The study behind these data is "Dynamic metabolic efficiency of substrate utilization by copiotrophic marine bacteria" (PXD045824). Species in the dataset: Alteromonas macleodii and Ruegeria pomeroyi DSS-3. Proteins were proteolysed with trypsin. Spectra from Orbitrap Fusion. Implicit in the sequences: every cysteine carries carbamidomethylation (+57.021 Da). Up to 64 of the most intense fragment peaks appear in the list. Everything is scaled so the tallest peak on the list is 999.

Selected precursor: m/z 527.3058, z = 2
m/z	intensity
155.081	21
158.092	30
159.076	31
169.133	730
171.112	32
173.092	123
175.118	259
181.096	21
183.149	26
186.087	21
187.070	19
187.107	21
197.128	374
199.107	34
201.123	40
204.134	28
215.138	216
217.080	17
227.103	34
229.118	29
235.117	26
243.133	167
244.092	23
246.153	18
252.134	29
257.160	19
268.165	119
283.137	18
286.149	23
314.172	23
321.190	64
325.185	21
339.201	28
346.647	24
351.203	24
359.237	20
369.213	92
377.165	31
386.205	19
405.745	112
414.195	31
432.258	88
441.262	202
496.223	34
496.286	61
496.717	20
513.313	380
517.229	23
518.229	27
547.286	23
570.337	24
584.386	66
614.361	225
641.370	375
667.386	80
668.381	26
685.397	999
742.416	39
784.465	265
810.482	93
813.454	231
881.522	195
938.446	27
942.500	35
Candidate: ATPVATPLQR
Assignment confidence: high, 99%
PTMs: none
Explained intensity: 67%
Bonds covered: 6 of 9
Source protein: Thioredoxin-like fold domain-containing protein (SPO3486, Q5LMS6)
Residues: 201-210
Organism: Ruegeria pomeroyi
Order taken from the database: A1-T2, P7-Q9
Explained peaks: 175.12 -> y1 | 513.31 -> y4 | 614.36 -> y5 | 685.40 -> y6 | 784.47 -> y7 | 881.52 -> y8 | 441.26 -> y8^2 | 173.09 -> b2 | 369.21 -> b4 | 158.09 -> y1-17 | 286.15 -> y2-17 | 496.29 -> y4-17 | 667.39 -> y6-18 | 432.26 -> y8-18^2 | 155.08 -> b2-18 | 252.13 -> b3-18 | 351.20 -> b4-18 | 169.13 -> PV-28 internal | 171.11 -> VA internal | 181.10 -> TP-18 internal | 197.13 -> PV internal | 199.11 -> TP internal | 268.17 -> PVA internal | 339.20 -> PLQ internal
Probable co-eluting peptide: LEATPGQLAR, 2+, precursor 528.29. Ions: 243.13 -> b2 | 246.15 -> y2 | 314.17 -> b3 | 359.24 -> y3 | 641.37 -> y6 | 742.42 -> y7 | 813.45 -> y8 | 942.50 -> y9